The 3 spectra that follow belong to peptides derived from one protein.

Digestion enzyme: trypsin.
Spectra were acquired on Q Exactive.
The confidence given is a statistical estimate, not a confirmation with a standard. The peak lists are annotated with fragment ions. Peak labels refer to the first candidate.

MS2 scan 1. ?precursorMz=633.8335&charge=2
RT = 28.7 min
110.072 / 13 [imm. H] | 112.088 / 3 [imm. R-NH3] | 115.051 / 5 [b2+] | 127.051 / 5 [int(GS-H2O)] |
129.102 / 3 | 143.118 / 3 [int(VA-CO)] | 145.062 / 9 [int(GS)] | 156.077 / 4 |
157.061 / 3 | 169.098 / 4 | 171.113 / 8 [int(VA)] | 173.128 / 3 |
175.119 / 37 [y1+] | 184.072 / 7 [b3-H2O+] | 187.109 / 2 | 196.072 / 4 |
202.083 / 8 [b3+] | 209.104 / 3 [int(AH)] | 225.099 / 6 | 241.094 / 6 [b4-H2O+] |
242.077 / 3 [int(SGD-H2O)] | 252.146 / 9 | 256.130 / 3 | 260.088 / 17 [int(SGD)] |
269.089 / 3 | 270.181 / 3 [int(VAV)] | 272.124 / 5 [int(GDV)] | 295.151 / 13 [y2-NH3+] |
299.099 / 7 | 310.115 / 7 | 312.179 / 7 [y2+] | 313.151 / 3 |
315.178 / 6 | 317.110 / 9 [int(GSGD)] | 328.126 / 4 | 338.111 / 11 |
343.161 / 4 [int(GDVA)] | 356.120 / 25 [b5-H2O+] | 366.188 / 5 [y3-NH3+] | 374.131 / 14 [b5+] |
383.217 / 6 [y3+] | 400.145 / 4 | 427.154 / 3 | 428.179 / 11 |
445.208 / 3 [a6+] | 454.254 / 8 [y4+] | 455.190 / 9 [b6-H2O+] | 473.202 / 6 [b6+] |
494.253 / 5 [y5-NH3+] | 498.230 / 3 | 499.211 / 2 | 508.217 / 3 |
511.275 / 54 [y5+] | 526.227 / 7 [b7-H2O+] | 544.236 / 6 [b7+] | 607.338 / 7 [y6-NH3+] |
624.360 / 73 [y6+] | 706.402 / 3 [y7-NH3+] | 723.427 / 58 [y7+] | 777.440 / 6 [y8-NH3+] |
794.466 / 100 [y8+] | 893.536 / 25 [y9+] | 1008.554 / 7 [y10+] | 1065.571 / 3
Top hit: GGSGDVAVLGAAHR (confidence 99%)

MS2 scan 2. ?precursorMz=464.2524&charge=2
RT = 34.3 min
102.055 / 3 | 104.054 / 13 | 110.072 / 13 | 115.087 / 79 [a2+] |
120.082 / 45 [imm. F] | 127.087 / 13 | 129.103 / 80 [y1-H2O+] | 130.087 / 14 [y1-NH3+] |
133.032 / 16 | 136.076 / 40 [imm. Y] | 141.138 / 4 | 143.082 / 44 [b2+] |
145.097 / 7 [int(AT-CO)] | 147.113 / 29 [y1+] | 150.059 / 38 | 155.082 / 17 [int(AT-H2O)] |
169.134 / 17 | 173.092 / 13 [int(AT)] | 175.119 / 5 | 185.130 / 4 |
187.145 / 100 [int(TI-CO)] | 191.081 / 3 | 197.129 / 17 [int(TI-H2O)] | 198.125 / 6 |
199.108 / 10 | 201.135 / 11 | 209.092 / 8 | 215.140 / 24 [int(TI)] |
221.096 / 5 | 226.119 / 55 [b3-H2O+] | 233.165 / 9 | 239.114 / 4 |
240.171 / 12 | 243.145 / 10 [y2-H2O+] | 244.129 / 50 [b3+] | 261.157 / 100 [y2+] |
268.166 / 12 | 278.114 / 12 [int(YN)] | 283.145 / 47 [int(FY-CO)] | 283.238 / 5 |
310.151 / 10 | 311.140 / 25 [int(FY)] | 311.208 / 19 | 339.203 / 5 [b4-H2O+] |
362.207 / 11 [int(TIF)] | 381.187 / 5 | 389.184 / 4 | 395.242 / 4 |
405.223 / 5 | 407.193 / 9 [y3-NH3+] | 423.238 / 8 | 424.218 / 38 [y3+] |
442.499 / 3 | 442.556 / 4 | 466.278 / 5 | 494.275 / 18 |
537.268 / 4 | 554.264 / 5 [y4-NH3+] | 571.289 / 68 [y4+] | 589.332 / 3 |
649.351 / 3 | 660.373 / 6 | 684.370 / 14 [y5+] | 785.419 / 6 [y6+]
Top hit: AATIFYNK (confidence 99%)

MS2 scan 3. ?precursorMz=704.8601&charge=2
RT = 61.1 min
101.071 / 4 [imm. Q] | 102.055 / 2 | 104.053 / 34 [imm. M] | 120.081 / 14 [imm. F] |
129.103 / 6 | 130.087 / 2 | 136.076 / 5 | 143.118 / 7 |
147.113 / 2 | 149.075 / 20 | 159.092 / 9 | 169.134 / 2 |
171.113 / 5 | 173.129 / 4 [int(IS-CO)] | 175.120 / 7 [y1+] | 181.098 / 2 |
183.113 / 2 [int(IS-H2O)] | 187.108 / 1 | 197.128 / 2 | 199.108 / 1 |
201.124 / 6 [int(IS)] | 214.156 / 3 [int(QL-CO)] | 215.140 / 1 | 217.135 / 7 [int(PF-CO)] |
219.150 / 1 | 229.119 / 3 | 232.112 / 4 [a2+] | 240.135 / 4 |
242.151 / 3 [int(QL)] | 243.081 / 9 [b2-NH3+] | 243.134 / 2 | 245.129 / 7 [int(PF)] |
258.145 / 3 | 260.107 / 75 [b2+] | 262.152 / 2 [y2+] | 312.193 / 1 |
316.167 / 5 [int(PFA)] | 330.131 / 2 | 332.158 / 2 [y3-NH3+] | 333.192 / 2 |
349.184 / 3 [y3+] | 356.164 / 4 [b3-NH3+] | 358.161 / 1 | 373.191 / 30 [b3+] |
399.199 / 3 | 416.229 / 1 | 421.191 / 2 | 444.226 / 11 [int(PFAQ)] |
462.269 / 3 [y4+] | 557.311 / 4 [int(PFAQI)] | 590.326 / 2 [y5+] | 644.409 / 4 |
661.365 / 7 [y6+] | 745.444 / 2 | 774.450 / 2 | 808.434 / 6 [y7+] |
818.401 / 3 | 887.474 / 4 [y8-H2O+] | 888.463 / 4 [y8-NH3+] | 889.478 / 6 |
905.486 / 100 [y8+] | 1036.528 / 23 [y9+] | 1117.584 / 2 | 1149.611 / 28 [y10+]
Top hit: MQLMPFAQISSR (confidence 99%)

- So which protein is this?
  Citrate-sodium symporter (FUT82_10120, A0A0B7H358, Treponema phagedenis).

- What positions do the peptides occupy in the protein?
  AATIFYNK (117-124), GGSGDVAVLGAAHR (416-429), MQLMPFAQISSR (430-441).

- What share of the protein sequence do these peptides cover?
  34 of its 459 residues (7%).